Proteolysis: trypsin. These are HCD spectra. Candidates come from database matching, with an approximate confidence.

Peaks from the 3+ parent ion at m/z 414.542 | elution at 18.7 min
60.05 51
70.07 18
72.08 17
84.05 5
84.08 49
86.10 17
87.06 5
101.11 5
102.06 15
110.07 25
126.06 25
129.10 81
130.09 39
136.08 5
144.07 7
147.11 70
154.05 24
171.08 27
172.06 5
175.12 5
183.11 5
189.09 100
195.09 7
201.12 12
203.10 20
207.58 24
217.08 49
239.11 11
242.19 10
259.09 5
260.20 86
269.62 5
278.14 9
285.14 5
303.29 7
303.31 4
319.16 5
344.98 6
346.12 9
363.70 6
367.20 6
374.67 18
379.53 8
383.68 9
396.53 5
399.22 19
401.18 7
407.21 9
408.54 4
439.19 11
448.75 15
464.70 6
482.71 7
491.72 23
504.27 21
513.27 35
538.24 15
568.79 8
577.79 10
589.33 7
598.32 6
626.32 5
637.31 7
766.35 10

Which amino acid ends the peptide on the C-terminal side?
K = lysine.

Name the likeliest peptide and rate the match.
- SEEVHREDLK [99%]

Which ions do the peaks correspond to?
60.05 a1, 72.08 imm V, 84.05 imm E-H2O, 84.08 imm K-NH3, 86.10 imm L/I, 101.11 imm K, 102.06 imm E, 110.07 imm H, 129.10 y1-H2O, 130.09 y1-NH3, 147.11 y1, 189.09 a2, 217.08 b2, 242.19 y2-H2O, 259.09 int. EE, 260.20 y2, 346.12 b3, 399.22 y6^2, 401.18 int. RED, 408.54 precursor-H2O^3, 448.75 y7^2, 482.71 b8-H2O^2, 491.72 b8^2, 504.27 y4, 513.27 y8^2, 538.24 int. HRED, 568.79 y9-H2O^2, 577.79 y9^2

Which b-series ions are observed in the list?
b2, b3 and b8.

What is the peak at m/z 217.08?
m/z 217.08 is b2: the first 2 residues (SE), charge 1+.

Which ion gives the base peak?
The ion a2 accounts for m/z 189.09: the first 2 residues (SE), charge 1+, minus CO.